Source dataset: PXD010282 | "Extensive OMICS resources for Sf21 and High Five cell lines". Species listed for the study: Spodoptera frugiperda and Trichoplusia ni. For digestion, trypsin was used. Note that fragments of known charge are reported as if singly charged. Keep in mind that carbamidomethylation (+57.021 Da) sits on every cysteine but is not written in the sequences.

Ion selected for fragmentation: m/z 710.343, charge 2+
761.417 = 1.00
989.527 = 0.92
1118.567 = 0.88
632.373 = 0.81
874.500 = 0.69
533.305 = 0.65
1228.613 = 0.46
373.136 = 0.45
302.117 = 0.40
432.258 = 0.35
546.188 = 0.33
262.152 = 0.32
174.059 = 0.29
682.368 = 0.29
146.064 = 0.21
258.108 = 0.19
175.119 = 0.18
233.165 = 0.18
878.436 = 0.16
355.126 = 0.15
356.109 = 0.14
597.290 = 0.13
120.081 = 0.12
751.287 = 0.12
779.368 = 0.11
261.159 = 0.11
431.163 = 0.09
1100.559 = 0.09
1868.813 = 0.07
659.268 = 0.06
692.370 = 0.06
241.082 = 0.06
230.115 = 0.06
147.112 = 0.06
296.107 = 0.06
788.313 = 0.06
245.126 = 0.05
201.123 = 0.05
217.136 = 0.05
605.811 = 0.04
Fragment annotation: y1 +R at 175.119 | y2 +S at 262.152 | y4 +GI at 432.258 | y5 +T at 533.305 | y6 +V at 632.373 | y7 +E at 761.417 | y8 +L at 874.500 | y9 +D at 989.527 | y10 +E at 1118.567 | b1 +(ac)-M at 174.059 | b2 +Q at 302.117 | b3 +E at 431.163 | b4 +D at 546.188 | b5 +L at 659.268 | b6 +E at 788.313 | y2-NH3 at 245.126 | y10-H2O at 1100.559 | y11-H2O at 1228.613 | a1 at 146.064 | internal VT at 201.123 | internal QE-CO at 230.115 | internal QE at 258.108 | internal QED-H2O at 355.126 | internal QED at 373.136
Potential peptides:
- (ac)-MQEDLEVTGISR: very strong
Modifications: acetylation on the N-terminus; Elemental formula: C58H98N16O23S; Intensity explained: 83%; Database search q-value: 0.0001